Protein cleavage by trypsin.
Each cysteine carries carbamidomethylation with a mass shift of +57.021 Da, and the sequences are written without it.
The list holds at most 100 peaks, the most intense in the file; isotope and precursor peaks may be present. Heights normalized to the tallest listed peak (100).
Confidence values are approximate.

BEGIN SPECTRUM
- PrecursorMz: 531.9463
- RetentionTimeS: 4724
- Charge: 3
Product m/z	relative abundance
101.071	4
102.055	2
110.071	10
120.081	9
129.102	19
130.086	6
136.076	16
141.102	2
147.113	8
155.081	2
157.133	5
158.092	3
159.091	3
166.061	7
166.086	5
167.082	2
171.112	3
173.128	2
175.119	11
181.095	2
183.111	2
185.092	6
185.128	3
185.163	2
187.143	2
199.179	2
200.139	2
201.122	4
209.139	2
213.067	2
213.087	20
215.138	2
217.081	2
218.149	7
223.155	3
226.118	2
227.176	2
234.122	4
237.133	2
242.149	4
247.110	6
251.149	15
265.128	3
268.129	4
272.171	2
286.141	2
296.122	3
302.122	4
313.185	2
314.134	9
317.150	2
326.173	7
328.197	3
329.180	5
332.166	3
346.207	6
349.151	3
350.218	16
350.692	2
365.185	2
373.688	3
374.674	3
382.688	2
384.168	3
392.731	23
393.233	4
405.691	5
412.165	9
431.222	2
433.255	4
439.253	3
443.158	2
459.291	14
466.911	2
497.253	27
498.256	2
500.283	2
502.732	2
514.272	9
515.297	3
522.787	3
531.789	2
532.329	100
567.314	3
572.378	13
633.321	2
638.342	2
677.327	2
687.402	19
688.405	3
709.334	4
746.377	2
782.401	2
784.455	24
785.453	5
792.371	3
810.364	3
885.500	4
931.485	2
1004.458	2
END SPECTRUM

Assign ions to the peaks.
immonium Q (101.07), immonium H (110.07), y1-H2O (129.10), y1-NH3 (130.09), y1 (147.11), PD-CO internal (185.09), IL-CO internal (199.18), y2-H2O (200.14), y2-NH3 (201.12), HV-CO internal (209.14), PD internal (213.09), DT internal (217.08), y2 (218.15), a2 (223.16), IL internal (227.18), HV internal (237.13), LQ internal (242.15), VM[Oxidation] internal (247.11), b2 (251.15), PDT-H2O internal (296.12), LQA internal (313.19), PDT internal (314.13), y3-H2O (328.20), y3-NH3 (329.18), y3 (346.21), b3 (350.22), HVM[Oxidation] internal (384.17), y7 2+ (392.73), y7 2+ 13C (393.23), b7 2+ (405.69), b4-CH4SO (433.26), PDIL internal (439.25), y4 (459.29), b4 (497.25), b4 13C (498.26), b9-H2O 2+ (502.73), PDILQ internal (567.31), y5 (572.38), y6 (687.40), y6 13C (688.41), b6 (709.33), b7-CH4SO (746.38), y7 (784.46), y7 13C (785.45), b7-H2O (792.37), y8 (885.50)

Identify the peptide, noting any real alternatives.
IHVM[Oxidation]PDTPDILQAK (prob. 99%)